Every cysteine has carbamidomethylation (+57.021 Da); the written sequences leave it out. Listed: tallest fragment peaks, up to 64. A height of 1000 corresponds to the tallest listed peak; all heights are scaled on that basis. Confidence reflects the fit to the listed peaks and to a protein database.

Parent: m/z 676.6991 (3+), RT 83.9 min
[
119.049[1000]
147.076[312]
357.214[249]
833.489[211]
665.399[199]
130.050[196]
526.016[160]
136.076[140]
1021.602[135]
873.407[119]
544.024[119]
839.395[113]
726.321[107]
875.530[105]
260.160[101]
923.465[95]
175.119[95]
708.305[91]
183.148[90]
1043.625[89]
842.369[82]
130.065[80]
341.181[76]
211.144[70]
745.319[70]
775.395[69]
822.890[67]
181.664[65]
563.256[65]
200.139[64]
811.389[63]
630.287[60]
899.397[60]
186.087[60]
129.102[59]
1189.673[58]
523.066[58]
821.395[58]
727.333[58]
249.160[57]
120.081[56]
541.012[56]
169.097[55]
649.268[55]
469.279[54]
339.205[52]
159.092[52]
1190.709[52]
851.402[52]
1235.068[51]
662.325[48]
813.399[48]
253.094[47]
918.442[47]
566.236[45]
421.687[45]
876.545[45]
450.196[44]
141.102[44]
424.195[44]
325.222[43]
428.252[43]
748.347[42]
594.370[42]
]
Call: YLM(+15.99)GSSALPAPVKPTAAPLQ (good, 90%)
Modifications: oxidation on M3
Elemental formula: C92H150N22O27S
Monoisotopic mass: 2027.0761 Da
Explained intensity: 31%
Backbone bonds with an ion: 8 of 19
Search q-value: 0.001
Source protein: Glutamate synthase [NADPH] small chain (gltD, P9WN19)
Location: 469-488
Taxon: Mycobacterium tuberculosis
Measured neutral mass: 2027.075 Da
Residues the ladder does not order: Y1-M3, G4-A7, P9-A10, P11-A16
Peak annotations: y1 = 147.076; y3 = 357.214; y1-NH3 = 130.050; imm(Y) = 136.076; y10 = 1021.602; b8 = 839.395; b7 = 726.321; y2 = 260.160; b7-H2O = 708.305; int PTAA = 341.181; b8-CH4SO = 775.395; b8-H2O = 821.395; a2 = 249.160; y3-H2O = 339.205; b9-H2O = 918.442; b3 = 424.195; int PVK = 325.222; y4 = 428.252

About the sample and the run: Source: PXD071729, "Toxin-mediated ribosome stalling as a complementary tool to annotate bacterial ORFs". In terms of species, the sample is from Mycobacterium tuberculosis H37Rv. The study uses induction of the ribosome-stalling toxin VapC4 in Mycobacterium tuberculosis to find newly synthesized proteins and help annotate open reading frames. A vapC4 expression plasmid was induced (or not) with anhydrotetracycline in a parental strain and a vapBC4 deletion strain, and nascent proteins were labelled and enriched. Digestion was done with trypsin. Spectra from Orbitrap Eclipse.